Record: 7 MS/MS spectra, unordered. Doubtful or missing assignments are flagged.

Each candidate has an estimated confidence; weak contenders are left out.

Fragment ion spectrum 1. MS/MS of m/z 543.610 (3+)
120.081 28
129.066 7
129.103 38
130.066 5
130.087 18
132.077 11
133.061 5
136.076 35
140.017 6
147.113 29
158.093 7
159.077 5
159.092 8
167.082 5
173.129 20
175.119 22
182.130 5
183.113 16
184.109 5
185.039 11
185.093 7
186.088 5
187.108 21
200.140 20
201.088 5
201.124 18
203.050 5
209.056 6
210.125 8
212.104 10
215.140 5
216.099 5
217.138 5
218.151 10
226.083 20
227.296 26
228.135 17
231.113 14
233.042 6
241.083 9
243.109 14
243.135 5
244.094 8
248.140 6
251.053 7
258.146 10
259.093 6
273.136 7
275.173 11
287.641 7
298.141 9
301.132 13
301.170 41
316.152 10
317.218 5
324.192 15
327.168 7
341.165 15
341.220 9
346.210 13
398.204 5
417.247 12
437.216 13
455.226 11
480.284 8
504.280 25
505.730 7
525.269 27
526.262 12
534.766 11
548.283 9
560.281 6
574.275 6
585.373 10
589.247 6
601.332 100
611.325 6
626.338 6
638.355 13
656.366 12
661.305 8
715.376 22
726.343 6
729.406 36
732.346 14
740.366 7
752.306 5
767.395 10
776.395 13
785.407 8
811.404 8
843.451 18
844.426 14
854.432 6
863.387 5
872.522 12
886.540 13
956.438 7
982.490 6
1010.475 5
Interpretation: QVLSDLQ[+0.9840]ENPSAAQK
Chance of being right: 0.98
Lower-ranked matches: none
Intensity explained: 42% | Backbone bonds with an ion: 11 of 14 | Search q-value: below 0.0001 | Order taken from the database: Q1-V2, S4-L6
Annotation:
y6: 601.332
y6 2+: 301.170
y1-H2O: 129.103
y1: 147.113
b5-H2O: 525.269
y5: 504.280
y7: 715.376
a2: 200.140
y1-NH3: 130.087
b2: 228.135
b3-NH3: 324.192
y8: 844.426
b6-H2O: 638.355
y3: 346.210
y4: 417.247
b6: 656.366
y10-H2O 2+: 534.766
internal-PSAAQ: 455.226
y2: 275.173
b7-H2O: 767.395
y2-NH3: 258.146
internal-LSD: 316.152
internal-LSD-H2O: 298.141
b3: 341.220
b7: 785.407
b2-H2O: 210.125
internal-PSAA: 327.168
y9-NH3: 956.438
b9-H2O: 1010.475

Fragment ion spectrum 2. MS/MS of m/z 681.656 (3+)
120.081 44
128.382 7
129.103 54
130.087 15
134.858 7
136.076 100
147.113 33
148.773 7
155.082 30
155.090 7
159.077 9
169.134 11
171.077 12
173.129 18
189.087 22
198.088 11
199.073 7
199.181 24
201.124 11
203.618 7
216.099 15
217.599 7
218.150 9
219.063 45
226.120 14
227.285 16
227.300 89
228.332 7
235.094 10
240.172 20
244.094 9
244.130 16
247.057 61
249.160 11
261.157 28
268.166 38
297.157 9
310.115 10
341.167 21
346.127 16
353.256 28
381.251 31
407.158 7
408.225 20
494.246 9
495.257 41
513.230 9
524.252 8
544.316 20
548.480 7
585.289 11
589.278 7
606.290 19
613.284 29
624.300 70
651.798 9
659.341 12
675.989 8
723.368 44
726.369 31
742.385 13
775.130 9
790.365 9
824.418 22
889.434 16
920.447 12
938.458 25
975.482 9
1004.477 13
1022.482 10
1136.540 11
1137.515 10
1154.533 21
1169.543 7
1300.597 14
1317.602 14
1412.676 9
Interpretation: C[+45.9877]PVPGILYN[+0.9840]TNTVESFNK
Chance of being right: 0.95
Lower-ranked matches: none
Intensity explained: 66% | Backbone bonds with an ion: 13 of 17 | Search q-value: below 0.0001 | Order taken from the database: C1-P2, P4-I6, N9-T10
Annotation:
immonium Y: 136.076
y5: 624.300
b2: 247.057
y1-H2O: 129.103
a2: 219.063
immonium F: 120.081
y6: 723.368
y4: 495.257
internal-PGI: 268.166
y1: 147.113
internal-PGIL: 381.251
b7: 726.369
internal-PG: 155.082
b6: 613.284
y2: 261.157
y8: 938.458
y7: 824.418
y10: 1154.533
internal-PGILY: 544.316
y3: 408.225
y5-H2O: 606.290
internal-TV-CO: 173.129
b3: 346.127
y2-NH3: 244.130
b8: 889.434
y1-NH3: 130.087
internal-TN: 216.099
y11: 1317.602
y8-H2O: 920.447
internal-PGILYN[+0.9840]: 659.341
internal-TV: 201.124
internal-TN-H2O: 198.088
a6: 585.289
y9-NH3: 1022.482
y10-NH3: 1137.515
y12-H2O: 1412.676
precursor-NH3 3+: 675.989

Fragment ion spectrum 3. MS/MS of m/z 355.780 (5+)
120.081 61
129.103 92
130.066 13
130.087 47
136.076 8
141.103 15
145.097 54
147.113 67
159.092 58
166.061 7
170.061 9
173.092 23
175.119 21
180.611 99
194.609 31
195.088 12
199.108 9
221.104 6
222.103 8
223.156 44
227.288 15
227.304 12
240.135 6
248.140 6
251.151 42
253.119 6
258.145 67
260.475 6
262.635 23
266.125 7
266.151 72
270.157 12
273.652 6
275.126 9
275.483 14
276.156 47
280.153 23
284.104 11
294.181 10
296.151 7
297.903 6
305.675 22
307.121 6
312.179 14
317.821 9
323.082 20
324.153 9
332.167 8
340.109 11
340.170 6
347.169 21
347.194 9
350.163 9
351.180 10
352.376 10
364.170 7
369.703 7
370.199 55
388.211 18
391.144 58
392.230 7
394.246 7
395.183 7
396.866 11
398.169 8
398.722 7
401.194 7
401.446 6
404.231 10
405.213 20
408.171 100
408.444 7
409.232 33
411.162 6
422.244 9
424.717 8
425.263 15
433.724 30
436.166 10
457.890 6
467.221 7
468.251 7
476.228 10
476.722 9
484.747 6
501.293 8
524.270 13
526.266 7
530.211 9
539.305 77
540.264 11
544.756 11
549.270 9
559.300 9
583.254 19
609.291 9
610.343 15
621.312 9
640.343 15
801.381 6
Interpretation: HIHIWHGSE[-18.0106]HHQFK
Chance of being right: 0.60
Lower-ranked matches: HIHIWHGS[-18.0106]EHHQFK, probability 0.30
Too few site-determining ions to place the modification firmly.
Annotation for the leading candidate:
y1-H2O: 129.103
y1: 147.113
immonium F: 120.081
immonium W: 159.092
b3-H2O: 370.199
y1-NH3: 130.087
a2: 223.156
b2: 251.151
b3 2+: 194.609
y4 2+: 280.153
y3-NH3: 405.213
b3: 388.211
b6 3+: 275.483
b9 2+: 540.264
y9 2+: 544.756
y2: 294.181
precursor-NH3 5+: 352.376
y8 2+: 476.228
y3-H2O: 404.231
y8 3+: 317.821
y3: 422.244
y4: 559.300
b4: 501.293
y8-H2O 2+: 467.221
b8 2+: 484.747
y5-NH3 2+: 340.170

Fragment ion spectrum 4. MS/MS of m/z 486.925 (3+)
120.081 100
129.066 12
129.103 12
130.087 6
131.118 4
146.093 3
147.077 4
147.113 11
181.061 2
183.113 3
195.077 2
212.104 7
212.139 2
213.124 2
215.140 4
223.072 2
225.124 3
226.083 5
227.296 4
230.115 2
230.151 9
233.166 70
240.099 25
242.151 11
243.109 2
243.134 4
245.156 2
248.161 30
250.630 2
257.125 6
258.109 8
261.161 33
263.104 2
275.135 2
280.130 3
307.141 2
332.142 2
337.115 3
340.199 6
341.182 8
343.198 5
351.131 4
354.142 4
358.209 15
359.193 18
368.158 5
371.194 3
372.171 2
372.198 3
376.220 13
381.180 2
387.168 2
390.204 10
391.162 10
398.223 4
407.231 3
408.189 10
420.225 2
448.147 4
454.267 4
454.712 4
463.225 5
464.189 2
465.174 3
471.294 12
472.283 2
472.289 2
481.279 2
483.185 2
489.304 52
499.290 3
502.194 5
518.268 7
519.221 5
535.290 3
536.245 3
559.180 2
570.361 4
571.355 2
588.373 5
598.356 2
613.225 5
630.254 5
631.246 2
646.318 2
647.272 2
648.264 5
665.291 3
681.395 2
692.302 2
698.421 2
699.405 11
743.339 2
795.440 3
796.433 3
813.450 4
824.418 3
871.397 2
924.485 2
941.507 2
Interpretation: FLEQQN[-17.0265]QVLQTK
Chance of being right: 0.50
Lower-ranked matches: FLEQQNQ[-17.0265]VLQTK, probability 0.25
Too few site-determining ions to place the modification firmly.
Annotation for the leading candidate:
immonium F: 120.081
a2: 233.166
y4: 489.304
b2: 261.161
y2: 248.161
internal-EQ-H2O: 240.099
y3-NH3: 359.193
y3-H2O: 358.209
y3: 376.220
y1-H2O: 129.103
y4-H2O: 471.294
y6-NH3: 699.405
internal-LQ: 242.151
y1: 147.113
b3: 390.204
y2-H2O: 230.151
internal-EQ: 258.109
internal-QT-H2O: 212.104
b4: 518.268
y1-NH3: 130.087
internal-QQ: 257.125
y5: 588.373
internal-QN[-17.0265]: 226.083
internal-LQT: 343.198
y7: 813.450
internal-QQN[-17.0265]: 354.142
y7-H2O 2+: 398.223
internal-LE-CO: 215.140
y5-H2O: 570.361
internal-LE: 243.134
y7 2+: 407.231
y7-H2O: 795.440
y9 2+: 535.290
internal-LE-H2O: 225.124
internal-LEQ: 371.194
b7: 871.397
internal-QT: 230.115
y8-NH3: 924.485
y4 2+: 245.156
y4-NH3: 472.283
b5: 646.318
y8: 941.507
b6: 743.339
internal-EQQN[-17.0265]: 483.185
y6-H2O: 698.421

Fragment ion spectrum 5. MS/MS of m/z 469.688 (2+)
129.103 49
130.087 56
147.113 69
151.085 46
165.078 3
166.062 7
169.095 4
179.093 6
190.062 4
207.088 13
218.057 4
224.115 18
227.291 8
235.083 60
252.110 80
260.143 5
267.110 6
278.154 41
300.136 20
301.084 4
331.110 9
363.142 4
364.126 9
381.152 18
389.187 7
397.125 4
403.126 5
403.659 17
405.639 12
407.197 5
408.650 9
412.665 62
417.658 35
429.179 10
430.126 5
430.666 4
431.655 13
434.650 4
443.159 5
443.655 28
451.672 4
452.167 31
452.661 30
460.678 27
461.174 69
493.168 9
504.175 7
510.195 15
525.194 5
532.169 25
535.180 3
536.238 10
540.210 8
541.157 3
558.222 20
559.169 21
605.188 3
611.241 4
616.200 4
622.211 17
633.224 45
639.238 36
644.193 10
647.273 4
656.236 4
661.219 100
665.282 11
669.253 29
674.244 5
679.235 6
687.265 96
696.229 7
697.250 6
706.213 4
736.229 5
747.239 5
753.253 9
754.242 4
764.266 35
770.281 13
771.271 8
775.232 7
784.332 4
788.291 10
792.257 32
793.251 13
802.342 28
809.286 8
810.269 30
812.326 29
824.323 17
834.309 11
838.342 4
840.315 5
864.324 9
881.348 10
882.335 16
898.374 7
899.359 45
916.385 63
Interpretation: NHEEEMK and a sodium ion in place of a proton (+21.982 Da), position not fixed by the fragments
Chance of being right: 0.90
Lower-ranked matches: none
Protein: Keratin, type I cytoskeletal 10 (KRT10, P13645) | Organism: Homo sapiens
Annotation:
b5: 661.219
y5: 687.265
b2: 252.110
precursor-NH3 2+: 461.174
y1: 147.113
y6 2+: 412.665
b2-NH3: 235.083
y1-NH3: 130.087
y1-H2O: 129.103
a5: 633.224
y2: 278.154
a6: 764.266
b6: 792.257
y5-H2O: 669.253
precursor-H2O 2+: 460.678
y4: 558.222
b3: 381.152
a2: 224.115
y6-H2O 2+: 403.659
y6: 824.323
b5-NH3: 644.193
b3-NH3: 364.126
b5 2+: 331.110
y4-H2O: 540.210
y3-H2O: 389.187
b6-NH3: 775.232
internal-HE: 267.110
y3: 407.197
y2-H2O: 260.143
b3-H2O: 363.142
internal-EE[+21.9819]EM: 541.157

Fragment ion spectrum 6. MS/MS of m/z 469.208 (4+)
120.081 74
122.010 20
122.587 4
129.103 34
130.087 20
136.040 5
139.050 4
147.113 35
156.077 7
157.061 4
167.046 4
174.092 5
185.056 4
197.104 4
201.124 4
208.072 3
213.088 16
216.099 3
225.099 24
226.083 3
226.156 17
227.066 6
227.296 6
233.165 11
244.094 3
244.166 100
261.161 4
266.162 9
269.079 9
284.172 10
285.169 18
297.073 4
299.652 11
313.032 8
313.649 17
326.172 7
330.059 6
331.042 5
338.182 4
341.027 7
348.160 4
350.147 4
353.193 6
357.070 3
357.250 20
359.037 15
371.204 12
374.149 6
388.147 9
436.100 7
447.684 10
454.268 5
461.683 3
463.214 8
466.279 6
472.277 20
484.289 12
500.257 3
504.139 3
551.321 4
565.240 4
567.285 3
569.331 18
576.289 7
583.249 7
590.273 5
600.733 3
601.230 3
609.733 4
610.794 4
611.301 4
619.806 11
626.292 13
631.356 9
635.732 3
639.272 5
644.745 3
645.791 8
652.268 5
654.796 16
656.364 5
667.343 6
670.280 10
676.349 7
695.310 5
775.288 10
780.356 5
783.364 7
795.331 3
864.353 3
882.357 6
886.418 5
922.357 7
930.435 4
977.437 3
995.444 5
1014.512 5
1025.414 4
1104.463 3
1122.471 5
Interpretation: N[-17.0265]EC[+45.9877]FLSHKDDSPDLPK
Chance of being right: 0.65
Lower-ranked matches: none
Annotation:
y2: 244.166
immonium F: 120.081
y1: 147.113
y1-H2O: 129.103
internal-SH: 225.099
y1-NH3: 130.087
y3: 357.250
y4: 472.277
y5 2+: 285.169
y5: 569.331
y2-H2O: 226.156
internal-PD: 213.088
b3-NH3: 359.037
y11 2+: 619.806
internal-FL-CO: 233.165
internal-C[+45.9877]F-CO: 269.079
internal-HK: 266.162
y12 2+: 676.349
internal-PDL: 326.172
y10 2+: 576.289
internal-SHK: 353.193
internal-LSHK: 466.279
y12-H2O 2+: 667.343
b2: 227.066
y6: 656.364
y8: 886.418
y9: 1014.512
y4-H2O: 454.268
internal-SH-CO: 197.104
internal-LSH: 338.182
internal-FL: 261.161
y2 2+: 122.587
y11-H2O 2+ isotope: 611.301
internal-C[+45.9877]F: 297.073
y11-H2O 2+: 610.794
y5-H2O: 551.321
b10 2+: 609.733
internal-LS: 201.124
b10-H2O 2+ isotope: 601.230
y13 3+: 500.257
b15 2+: 864.353
b10-H2O 2+: 600.733
y10-H2O 2+: 567.285

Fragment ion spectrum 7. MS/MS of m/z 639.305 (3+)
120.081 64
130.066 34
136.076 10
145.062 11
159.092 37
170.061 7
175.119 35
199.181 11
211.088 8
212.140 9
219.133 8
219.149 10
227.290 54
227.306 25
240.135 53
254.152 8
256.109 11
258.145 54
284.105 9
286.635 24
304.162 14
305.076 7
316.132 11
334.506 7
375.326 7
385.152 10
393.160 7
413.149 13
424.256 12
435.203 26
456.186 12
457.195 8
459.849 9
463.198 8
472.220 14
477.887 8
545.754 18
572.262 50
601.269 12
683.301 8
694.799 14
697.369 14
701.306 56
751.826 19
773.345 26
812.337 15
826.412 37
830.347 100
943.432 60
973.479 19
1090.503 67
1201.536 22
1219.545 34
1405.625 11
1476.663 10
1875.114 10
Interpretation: SGLLAS[-18.0106]WEFLEEHMER
Chance of being right: 0.60
Lower-ranked matches: SGLLASWE[-18.0106]FLEEHMER, probability 0.30
Too few site-determining ions to place the modification firmly.
Protein: Acetyl-CoA carboxylase 1 (ACC1, Q38970) | Organism: Arabidopsis thaliana
Annotation for the leading candidate:
y6: 830.347
y8: 1090.503
immonium F: 120.081
y7: 943.432
y5: 701.306
b3: 258.145
b3-H2O: 240.135
y4: 572.262
b8: 826.412
immonium W: 159.092
y1: 175.119
y9: 1219.545
y3: 435.203
y12 2+: 773.345
y4 2+: 286.635
y9-H2O: 1201.536
b9: 973.479
y8 2+: 545.754
y6-H2O: 812.337
y10-NH3 2+: 694.799
y2: 304.162
y7 2+: 472.220
b7: 697.369
b5-H2O: 424.256
y9-H2O 2+: 601.269
internal-AS[-18.0106]WE: 456.186
internal-S[-18.0106]W: 256.109
internal-WE: 316.132
y10: 1405.625
b2: 145.062
internal-S[-18.0106]WE: 385.152
y5-H2O: 683.301
internal-LAS[-18.0106]: 254.152
internal-WEF: 463.198

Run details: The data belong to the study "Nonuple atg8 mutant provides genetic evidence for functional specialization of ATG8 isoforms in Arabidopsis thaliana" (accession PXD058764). Organism of origin: Arabidopsis thaliana. The study tests whether the nine ATG8 isoforms of Arabidopsis thaliana have specialised functions, using a nonuple atg8 mutant complemented with single isoforms. Proximity labelling proteomics (TurboID fused to ATG8A or ATG8H, with TurboID alone as control) in seedlings under nitrogen starvation or control medium identifies isoform-specific interactors. The sample: strain: Col-0; material: seedlings, 7-day-old; extract: streptavidin pull-down of biotinylated proteins, on-bead trypsin digest. Protein cleavage by trypsin. Acquisition: HCD on Orbitrap Exploris 480.